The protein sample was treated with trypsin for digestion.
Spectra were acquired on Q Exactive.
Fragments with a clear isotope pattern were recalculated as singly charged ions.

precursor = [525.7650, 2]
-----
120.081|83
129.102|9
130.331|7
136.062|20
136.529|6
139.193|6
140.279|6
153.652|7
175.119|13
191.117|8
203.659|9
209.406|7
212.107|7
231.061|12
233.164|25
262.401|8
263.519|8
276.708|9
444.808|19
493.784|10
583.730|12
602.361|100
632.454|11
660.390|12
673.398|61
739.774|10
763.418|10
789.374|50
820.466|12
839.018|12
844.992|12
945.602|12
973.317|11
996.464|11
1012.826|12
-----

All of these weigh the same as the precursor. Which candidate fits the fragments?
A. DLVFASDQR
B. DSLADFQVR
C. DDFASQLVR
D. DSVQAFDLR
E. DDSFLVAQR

(C)
Matched b and y ions per candidate: 1 for A, 1 for B, 5 for C, 1 for D and 3 for E.

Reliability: 99%
Assigned peaks: 120.081 (immonium F), 175.119 (y1), 231.061 (b2), 602.361 (y5), 673.398 (y6), 820.466 (y7)